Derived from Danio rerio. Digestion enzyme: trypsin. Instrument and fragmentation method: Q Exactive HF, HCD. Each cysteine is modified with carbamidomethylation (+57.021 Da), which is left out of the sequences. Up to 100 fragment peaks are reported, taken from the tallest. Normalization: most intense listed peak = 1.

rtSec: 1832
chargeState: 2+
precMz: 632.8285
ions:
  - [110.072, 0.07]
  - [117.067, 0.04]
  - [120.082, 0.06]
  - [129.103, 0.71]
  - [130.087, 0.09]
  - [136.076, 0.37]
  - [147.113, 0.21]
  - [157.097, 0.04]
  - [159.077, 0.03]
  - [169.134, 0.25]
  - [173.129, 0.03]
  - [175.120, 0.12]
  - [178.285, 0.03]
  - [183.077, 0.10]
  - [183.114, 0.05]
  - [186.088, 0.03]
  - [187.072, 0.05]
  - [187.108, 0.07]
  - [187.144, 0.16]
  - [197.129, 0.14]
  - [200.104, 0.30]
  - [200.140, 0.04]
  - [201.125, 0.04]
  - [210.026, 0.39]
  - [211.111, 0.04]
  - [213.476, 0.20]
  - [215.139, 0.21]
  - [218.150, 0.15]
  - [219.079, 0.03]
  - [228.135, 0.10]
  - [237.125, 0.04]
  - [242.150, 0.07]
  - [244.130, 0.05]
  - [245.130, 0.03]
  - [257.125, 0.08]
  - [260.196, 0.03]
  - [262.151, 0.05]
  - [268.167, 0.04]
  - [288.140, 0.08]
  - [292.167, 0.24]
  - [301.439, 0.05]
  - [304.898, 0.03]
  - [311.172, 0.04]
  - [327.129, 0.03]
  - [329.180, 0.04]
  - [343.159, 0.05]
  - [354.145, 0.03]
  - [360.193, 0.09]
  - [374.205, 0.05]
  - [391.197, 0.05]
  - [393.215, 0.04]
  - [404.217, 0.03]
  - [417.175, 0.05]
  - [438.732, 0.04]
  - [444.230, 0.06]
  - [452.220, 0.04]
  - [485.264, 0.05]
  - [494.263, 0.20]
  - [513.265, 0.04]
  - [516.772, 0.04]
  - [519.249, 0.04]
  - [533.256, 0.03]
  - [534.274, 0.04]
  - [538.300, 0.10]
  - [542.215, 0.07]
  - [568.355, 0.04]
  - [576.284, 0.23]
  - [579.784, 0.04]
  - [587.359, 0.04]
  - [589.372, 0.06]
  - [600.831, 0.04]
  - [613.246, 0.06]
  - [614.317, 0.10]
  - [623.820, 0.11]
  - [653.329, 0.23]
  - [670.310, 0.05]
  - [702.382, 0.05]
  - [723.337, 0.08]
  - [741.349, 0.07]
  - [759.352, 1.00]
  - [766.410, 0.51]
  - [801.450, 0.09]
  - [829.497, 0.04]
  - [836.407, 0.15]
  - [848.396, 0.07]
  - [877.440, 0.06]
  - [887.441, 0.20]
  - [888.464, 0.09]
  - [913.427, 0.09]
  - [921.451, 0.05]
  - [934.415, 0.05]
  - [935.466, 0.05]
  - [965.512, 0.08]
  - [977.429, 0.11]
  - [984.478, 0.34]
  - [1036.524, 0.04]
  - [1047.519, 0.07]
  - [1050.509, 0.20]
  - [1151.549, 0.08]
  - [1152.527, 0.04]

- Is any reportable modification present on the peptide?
  None to report.

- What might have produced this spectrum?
  ITYKPEEGEAK (confidence 90%)

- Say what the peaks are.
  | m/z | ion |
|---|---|
| 129.103 | y1-H2O |
| 130.087 | y1-NH3 |
| 136.076 | immonium Y |
| 147.113 | y1 |
| 187.144 | a2 |
| 197.129 | b2-H2O |
| 200.140 | y2-H2O |
| 201.125 | y2-NH3 |
| 215.139 | b2 |
| 218.150 | y2 |
| 329.180 | y3-H2O |
| 360.193 | b3-H2O |
| 393.215 | TYK internal |
| 404.217 | y4 |
| 444.230 | y8(2+) |
| 533.256 | y5 |
| 576.284 | y10(2+) |
| 613.246 | PEEGEA internal |
| 623.820 | parent-H2O(2+) |
| 741.349 | y7-H2O |
| 759.352 | y7 |
| 887.441 | y8 |
| 1047.519 | b9 |
| 1050.509 | y9 |
| 1151.549 | y10 |

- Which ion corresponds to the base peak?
  m/z: 759.352 | Ion: y7 | Description: the last 7 residues (PEEGEAK), charge 1+

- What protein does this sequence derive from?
  Collagen alpha-1(XII) chain (col12a1a, A0AB32TBL0), residues 1598 to 1608.